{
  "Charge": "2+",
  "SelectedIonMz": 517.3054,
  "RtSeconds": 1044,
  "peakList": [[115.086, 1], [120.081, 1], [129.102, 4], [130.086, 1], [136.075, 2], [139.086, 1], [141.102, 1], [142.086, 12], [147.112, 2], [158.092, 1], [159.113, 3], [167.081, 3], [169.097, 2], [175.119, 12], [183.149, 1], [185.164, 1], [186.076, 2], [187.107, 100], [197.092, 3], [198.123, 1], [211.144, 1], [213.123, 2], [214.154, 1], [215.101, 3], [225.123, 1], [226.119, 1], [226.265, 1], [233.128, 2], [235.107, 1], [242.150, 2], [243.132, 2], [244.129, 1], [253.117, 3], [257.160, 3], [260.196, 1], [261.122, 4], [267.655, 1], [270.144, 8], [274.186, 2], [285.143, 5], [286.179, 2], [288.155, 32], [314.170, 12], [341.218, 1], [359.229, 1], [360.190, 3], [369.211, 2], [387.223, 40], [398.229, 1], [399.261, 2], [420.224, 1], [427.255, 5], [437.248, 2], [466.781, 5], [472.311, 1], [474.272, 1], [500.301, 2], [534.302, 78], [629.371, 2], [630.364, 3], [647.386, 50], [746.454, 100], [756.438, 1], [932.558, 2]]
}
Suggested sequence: TK[Carboxymethyl]VIPYVR, more likely than not
Precursor neutral mass: 1032.596 Da
What each peak is:
746.454: y_6
534.302: y_4
647.386: y_5
387.223: b_3
288.155: b_2
175.119: y_1
270.144: b_2-H2O
466.781: y_7++
261.122: internal PY
360.190: internal PYV
257.160: y_2-NH3
630.364: y_5-NH3
369.211: b_3-H2O
399.261: internal K[Carboxymethyl]VI
233.128: internal PY-CO
136.075: imm Y
932.558: y_7
500.301: b_4
437.248: y_3
274.186: y_2
472.311: a_4
267.655: y_4++
420.224: y_3-NH3
183.149: internal IP-CO
158.092: y_1-NH3
359.229: a_3
211.144: internal IP

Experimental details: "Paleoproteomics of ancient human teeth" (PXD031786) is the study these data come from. Taxon: Homo sapiens. Sample details: material: ancient tooth. Cleaved with trypsin. Instrument for these spectra: Orbitrap Exploris 480.